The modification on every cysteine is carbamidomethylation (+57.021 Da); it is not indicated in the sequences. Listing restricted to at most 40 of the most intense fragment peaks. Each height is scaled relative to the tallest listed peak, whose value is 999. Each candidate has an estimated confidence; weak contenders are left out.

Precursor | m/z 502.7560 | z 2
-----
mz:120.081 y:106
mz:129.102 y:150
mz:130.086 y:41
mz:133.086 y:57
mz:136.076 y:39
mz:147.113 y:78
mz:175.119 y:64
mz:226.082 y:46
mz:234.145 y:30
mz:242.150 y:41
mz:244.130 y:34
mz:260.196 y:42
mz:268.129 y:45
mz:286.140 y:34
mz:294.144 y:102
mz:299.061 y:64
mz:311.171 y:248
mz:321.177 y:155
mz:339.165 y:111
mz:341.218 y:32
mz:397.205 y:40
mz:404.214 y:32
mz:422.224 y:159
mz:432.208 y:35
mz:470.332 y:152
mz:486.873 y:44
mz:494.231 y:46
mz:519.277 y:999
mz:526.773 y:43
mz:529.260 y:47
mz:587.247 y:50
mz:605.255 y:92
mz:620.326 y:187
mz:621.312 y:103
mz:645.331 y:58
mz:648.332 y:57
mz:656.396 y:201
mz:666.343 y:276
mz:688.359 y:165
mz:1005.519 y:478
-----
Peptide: [-17.0265]-QNIFPTSSK
ID confidence: 99%
Modifications: cyclisation to pyroglutamate on the N-terminus | Chemical formula: C45H69N11O15 | Calculated monoisotopic mass: 1003.4975 Da | Bonds covered: 7 of 8 | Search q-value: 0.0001 | Organism: Chlamydomonas reinhardtii | Residues whose order the peaks leave open: Q1-N2
Identified fragments: y1 at 147.113 | y2 at 234.145 | y3 at 321.177 | y4 at 422.224 | y5 at 519.277 | y6 at 666.343 | b2 at 226.082 | b3 at 339.165 | y1-H2O at 129.102 | y1-NH3 at 130.086 | y4-H2O at 404.214 | y6-H2O at 648.332 | a3 at 311.171 | int. PTS-H2O at 268.129 | int. PTS at 286.140 | imm. F at 120.081

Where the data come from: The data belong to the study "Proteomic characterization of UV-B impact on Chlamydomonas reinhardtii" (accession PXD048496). Sample organism: Chlamydomonas reinhardtii. Conditions of this sample: material: cells, membrane-enriched pellet; treatment: UV-B; time: 16 h; medium: High Salt Medium. Enzyme: trypsin. Analysis was carried out on Q Exactive HF.